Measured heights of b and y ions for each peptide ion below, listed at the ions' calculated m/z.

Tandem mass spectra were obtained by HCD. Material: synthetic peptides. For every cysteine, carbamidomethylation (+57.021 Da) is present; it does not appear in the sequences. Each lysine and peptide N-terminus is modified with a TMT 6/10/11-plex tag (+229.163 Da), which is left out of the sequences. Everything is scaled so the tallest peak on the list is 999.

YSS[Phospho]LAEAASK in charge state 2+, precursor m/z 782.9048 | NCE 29
376.276 30 y1
393.234 60 b1
463.308 50 y2
480.266 30 b2
534.345 30 y3
605.382 50 y4
734.425 999 y5
805.462 40 y6
831.385 10 b5
918.546 30 y7

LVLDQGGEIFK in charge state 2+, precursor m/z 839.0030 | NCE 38
343.254 999 b1
376.276 519 y1
442.323 789 b2
523.344 450 y2
555.407 250 b3
636.428 220 y3
670.434 769 b4
765.471 50 y4
798.492 120 b5
822.492 120 y5
855.514 60 b6
879.514 250 y6
912.535 60 b7
1007.572 280 y7
1041.578 220 b8
1122.599 180 y8
1154.662 100 b9
1235.683 160 y9
1301.730 40 b10
1334.752 120 y10

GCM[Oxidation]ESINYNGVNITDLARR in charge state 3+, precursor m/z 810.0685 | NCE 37
175.119 420 y1
201.632 20 y3++
258.174 999 y4++
287.192 60 b1
315.688 50 y5++
331.220 20 y2
366.212 40 y6++
402.257 40 y3
422.754 40 y7++
447.222 110 b2
479.775 110 y8++
515.341 210 y4
529.309 40 y9++
557.820 699 y10++
594.258 50 b3
614.841 40 y11++
630.368 30 y5
696.373 70 y12++
723.300 70 b4
731.416 90 y6
753.395 30 y13++
809.937 280 y14++
844.500 30 y7
853.453 70 y15++
917.974 40 y16++
923.416 70 b6
958.543 80 y8
1037.459 100 b7
1114.633 50 y10
1127.543 20 b18++
1228.676 30 y11

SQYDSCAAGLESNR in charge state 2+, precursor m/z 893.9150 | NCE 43
175.119 999 y1
289.162 190 y2
317.202 899 b1
376.194 799 y3
445.261 699 b2
505.237 120 y4
608.324 200 b3
618.321 50 y5
675.342 130 y6
723.351 639 b4
746.379 120 y7
810.383 150 b5
817.416 100 y8
970.414 200 b6
977.447 60 y9
1041.451 150 b7
1064.479 490 y10
1112.488 110 b8
1169.509 160 b9
1179.506 70 y11
1282.594 20 b10
1342.569 30 y12

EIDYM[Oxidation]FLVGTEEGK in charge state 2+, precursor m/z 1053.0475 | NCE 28
359.213 333 b1
376.276 166 y1
433.297 389 y2
472.297 278 b2
562.340 222 y3
587.324 999 b3
691.382 111 y4
750.387 222 b4
792.430 111 y5
849.452 777 y6
897.423 111 b5
948.520 333 y7
1061.604 166 y8
1157.575 166 b7
1208.672 111 y9
1256.643 166 b8
1518.771 55 y11

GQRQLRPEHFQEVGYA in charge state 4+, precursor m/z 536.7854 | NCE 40
253.118 170 y2
286.179 70 b3++
310.140 20 y3
350.209 20 b4++
398.902 90 b8+++
406.751 10 b5++
415.250 20 b2
444.588 270 b9+++
484.801 40 b6++
493.611 370 b10+++
536.297 999 b11+++
571.351 10 b3
579.311 829 b12+++
597.849 170 b8++
612.334 60 b13+++
631.341 120 b14+++
666.378 180 b9++
739.913 130 b10++
803.942 90 b11++
868.463 150 b12++
946.508 30 b14++

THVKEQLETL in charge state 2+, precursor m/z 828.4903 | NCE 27
233.150 10 y2
331.218 100 b1
468.277 80 b2
527.326 120 b5++
567.345 80 b3
591.356 270 b6++
603.335 10 y5
647.898 400 b7++
663.385 70 y9++
712.419 999 b8++
732.377 10 y6
762.943 549 b9++
924.603 20 b4
1053.646 30 b5
1089.635 70 y7
1188.704 40 y8
1325.763 50 y9

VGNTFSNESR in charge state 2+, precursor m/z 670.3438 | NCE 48
175.119 759 y1
262.151 999 y2
329.239 330 b1
386.260 280 b2
391.194 90 y3
500.303 579 b3
505.237 70 y4
592.269 100 y5
601.351 559 b4
739.337 80 y6
748.419 130 b5
835.451 90 b6
840.385 30 y7
949.494 50 b7
1011.449 90 y9
1165.569 50 b9

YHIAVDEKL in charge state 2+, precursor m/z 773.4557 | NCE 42
393.234 889 b1
489.360 250 y2
530.292 999 b2
618.402 370 y3
643.377 350 b3
707.908 10 b8++
714.414 290 b4
733.429 200 y4
813.482 80 b5
832.498 130 y5
903.535 350 y6
928.509 130 b6
1016.619 120 y7
1057.552 30 b7
1153.678 50 y8